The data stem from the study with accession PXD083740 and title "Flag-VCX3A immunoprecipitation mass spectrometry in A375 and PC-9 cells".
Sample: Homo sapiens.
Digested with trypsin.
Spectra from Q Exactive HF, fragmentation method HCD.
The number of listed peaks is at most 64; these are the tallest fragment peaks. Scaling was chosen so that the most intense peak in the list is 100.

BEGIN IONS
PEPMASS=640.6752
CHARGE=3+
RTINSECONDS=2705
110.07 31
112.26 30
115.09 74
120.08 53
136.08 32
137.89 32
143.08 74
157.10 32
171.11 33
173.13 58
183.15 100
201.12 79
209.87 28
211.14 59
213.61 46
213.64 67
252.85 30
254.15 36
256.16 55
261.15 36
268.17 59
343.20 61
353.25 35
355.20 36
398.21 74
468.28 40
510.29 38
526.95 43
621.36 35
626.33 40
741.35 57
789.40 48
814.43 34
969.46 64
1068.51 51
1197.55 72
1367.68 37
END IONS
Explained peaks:
* 261.15 = y3+
* 398.21 = y4+
* 626.33 = y6+
* 741.35 = y7+
* 969.46 = y9+
* 1068.51 = y10+
* 1197.55 = y11+
* 1367.68 = y13+
* 789.40 = y15++
* 143.08 = b2+
* 256.16 = b3+
* 343.20 = b4+
* 115.09 = a2+
* 171.11 = internal-LG
* 173.13 = internal-LS-CO
* 183.15 = internal-PL-CO
* 201.12 = internal-LS
* 211.14 = internal-PL
* 268.17 = internal-PLG
* 355.20 = internal-SPLG
* 510.29 = internal-PLGIE
* 110.07 = immonium H
Best match: AALSPLGIEVDIDVEHGGK (very high, 99%)
Formula: C84H138N22O29
Error: +2.0 ppm
Share of listed intensity explained: 68%
Bonds covered: 11 of 18
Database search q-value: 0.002
Protein: Sequestosome-1 (SQSTM1, Q13501)
Protein positions: 246-264
Taxon: Homo sapiens
Observed mass: 1919.004 Da
Peptide ends: one end was not made by the enzyme